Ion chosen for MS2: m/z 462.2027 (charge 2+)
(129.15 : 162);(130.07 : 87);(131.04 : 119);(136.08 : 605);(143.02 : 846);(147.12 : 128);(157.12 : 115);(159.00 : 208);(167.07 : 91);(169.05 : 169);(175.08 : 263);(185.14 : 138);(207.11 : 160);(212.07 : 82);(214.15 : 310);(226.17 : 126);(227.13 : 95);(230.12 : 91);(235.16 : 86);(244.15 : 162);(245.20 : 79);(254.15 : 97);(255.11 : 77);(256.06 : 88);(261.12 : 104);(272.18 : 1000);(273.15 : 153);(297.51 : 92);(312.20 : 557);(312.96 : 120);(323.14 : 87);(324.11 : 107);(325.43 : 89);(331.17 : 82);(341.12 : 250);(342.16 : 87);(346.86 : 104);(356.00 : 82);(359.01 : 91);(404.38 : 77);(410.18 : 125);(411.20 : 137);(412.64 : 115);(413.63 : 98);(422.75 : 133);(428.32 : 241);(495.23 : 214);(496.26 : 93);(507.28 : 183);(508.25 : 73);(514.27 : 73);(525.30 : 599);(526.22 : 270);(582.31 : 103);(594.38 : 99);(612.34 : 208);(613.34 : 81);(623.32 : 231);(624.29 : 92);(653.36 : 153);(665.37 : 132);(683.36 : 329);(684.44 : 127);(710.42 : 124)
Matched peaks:
175.08: y1
272.18: y2
526.22: y4
623.32: y5
312.20: y5(2+)
710.42: y6
143.02: b2
214.15: b3
157.12: y1-H2O
254.15: y2-H2O
341.12: y3-H3PO4
428.32: y4-H3PO4
525.30: y5-H3PO4
612.34: y6-H3PO4
683.36: y7-H3PO4
613.34: y6-H3PO4 13C
624.29: y5 13C
684.44: y7-H3PO4 13C
Match: AAASPSS(ph)PR
ID confidence: more likely than not
Next best: AAASPS(ph)SPR, less likely
Protein match: Kinase non-catalytic C-lobe domain-containing protein 1 (Kndc1, Q0KK55) | Organism: Mus musculus | Observed mass: 922.391 Da

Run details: Taxonomy: Mus musculus. Analysis was carried out on Orbitrap Fusion Lumos. Fragment masses are of low resolution, good to about 0.5 m/z.